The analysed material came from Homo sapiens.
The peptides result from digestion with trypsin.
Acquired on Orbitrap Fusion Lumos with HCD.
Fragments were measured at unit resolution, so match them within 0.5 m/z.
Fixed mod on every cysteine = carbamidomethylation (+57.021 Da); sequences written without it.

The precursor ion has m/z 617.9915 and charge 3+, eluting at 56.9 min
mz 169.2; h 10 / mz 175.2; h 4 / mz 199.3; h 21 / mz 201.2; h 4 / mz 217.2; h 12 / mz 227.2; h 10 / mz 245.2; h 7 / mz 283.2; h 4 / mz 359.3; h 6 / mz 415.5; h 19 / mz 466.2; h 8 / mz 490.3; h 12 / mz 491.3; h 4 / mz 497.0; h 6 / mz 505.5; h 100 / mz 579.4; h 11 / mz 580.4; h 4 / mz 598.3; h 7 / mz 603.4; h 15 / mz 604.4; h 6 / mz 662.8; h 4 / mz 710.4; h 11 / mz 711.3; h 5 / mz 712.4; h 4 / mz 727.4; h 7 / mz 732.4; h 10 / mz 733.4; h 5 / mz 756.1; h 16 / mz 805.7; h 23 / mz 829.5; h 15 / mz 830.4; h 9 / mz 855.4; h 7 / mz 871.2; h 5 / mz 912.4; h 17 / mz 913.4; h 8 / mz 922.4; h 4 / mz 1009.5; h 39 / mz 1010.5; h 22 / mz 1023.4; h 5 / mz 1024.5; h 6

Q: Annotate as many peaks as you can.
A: 175.2: y1 +R, 359.3: y3 +LA, 490.3: y4 +M, 603.4: y5 +I, 732.4: y6 +E, 829.5: y7 +P, 415.5: y7^2, 466.2: b4, 579.4: b5 +I, 710.4: b6 +M, 922.4: b8 +PD, 1023.4: b9 +T, 491.3: y4+i, 580.4: b5+i, 604.4: y5+i, 711.3: b6+i, 733.4: y6+i, 830.4: y7+i

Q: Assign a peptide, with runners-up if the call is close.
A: TQVHIMPDTPEIMLAR (high, 90%)

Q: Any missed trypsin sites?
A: Count: 0.

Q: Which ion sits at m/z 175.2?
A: The ion y1 gives the peak at m/z 175.2; it corresponds to the last residue (R), charge 1+.

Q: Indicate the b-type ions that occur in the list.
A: b4, b5, b6, b8 and b9.

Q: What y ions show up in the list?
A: y1, y3, y4, y5, y6 and y7.